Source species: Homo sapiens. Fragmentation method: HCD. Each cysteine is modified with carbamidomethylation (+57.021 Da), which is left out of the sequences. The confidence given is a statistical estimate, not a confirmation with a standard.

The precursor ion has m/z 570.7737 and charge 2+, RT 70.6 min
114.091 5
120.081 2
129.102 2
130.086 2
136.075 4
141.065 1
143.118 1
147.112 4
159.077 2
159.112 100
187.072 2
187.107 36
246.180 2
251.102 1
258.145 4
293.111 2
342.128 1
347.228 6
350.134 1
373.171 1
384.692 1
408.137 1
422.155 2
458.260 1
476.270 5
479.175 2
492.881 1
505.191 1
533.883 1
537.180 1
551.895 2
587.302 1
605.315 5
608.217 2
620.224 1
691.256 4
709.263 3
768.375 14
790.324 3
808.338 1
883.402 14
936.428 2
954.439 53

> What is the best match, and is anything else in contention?
SVADYEETVK
Confidence: 99%
Other possibilities: -

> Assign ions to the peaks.
y1-H2O = 129.102, y1-NH3 = 130.086, Imm-Y = 136.075, y1 = 147.112, internal-AD-CO = 159.077, a2 = 159.112, internal-AD = 187.072, b2 = 187.107, y2 = 246.180, b3 = 258.145, internal-YE = 293.111, y3 = 347.228, internal-ADY = 350.134, b4 = 373.171, y6^2 = 384.692, internal-DYE = 408.137, internal-YEE = 422.155, y4-H2O = 458.260, y4 = 476.270, internal-ADYE = 479.175, internal-DYEE = 537.180, y5-H2O = 587.302, y5 = 605.315, y6 = 768.375, y7 = 883.402, y8-H2O = 936.428, y8 = 954.439

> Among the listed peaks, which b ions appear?
b2, b3 and b4.

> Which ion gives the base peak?
Assignment for m/z 159.112: a2, i.e. the first 2 residues (SV), charge 1+, minus CO.